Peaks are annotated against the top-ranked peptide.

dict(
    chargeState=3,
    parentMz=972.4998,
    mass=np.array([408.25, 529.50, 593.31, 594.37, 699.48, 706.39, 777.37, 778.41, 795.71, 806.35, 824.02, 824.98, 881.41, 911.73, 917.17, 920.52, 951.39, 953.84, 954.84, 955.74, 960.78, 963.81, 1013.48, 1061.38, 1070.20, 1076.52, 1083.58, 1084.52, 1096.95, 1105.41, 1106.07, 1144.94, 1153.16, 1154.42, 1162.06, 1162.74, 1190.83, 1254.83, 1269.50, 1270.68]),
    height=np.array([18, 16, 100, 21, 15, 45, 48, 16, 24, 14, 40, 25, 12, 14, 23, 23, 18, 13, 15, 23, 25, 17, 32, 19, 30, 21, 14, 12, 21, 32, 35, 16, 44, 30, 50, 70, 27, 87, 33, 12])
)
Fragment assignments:
mz,ion
408.25,y3+
593.31,y5+
594.37,y5+ isotope
699.48,b7+
706.39,y6+
777.37,y7+
778.41,y7+ isotope
795.71,y15++
806.35,b17++
824.02,y16++
881.41,y17++
911.73,b19-H2O++
917.17,y18++
920.52,b19++
1013.48,b21++
1070.20,b22++
1076.52,y10+
1083.58,b11+
1084.52,b11+ isotope
1105.41,b23++
1144.94,y23++
1153.16,b24-H2O++
1154.42,b12+
1162.06,b24++
1190.83,b25++
1254.83,b26++
1269.50,b13+
1270.68,b13+ isotope
Suggested sequence: TGDKIIAGDVLADGPSTDLGELALGQNM[Oxidation]K
Chance of being right: 45%
Next best: TGDKILAGDVLADGPSTDLGELALGQNM[Oxidation]K, probability 45%

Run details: Species in the dataset: Bathymodiolus thermophilus and Bathymodiolus azoricus. Cleavage enzyme: trypsin. Fragments were measured at unit resolution, so match them within 0.5 m/z.